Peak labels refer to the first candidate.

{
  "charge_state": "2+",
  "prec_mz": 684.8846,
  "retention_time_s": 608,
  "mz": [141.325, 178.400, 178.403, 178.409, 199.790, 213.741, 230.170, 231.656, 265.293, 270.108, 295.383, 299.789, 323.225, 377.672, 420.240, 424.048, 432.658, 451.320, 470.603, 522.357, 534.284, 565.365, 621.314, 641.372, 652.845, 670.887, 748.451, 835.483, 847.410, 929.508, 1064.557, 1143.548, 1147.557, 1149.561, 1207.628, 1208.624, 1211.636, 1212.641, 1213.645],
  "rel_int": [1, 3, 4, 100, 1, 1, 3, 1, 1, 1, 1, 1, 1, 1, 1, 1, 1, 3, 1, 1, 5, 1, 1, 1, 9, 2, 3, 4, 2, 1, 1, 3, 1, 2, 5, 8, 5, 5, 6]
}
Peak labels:
y1 +K[TMTpro]	451.32
y2 +A	522.36
y4 +PE	748.45
y5 +S	835.48
b3 +[TMTpro]-GGD	534.28
b4 +S	621.31
b6 +PE	847.41
Candidates:
#1 [TMTpro]-GGDSPEAK[TMTpro] [0.90]
Elemental formula: C46[13C]14H99N11[15N]4O20; Error: +0.3 ppm; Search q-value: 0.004; Protein's organism: Homo sapiens; Neutral mass: 1367.755 Da

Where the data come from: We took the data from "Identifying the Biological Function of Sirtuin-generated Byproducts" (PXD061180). The biological material was derived from Homo sapiens. Sample conditions: strain: HCT116; material: cell lysate; extract: soluble fraction after 48-58 °C heat gradient; multiplexed treatments: water control, O-acetyl-ADP-ribose, ADP-ribose, nicotinamide, NAD, AMP (1 mM each). Protease for the digest: trypsin. How were the spectra acquired? On Orbitrap Fusion Lumos, using HCD.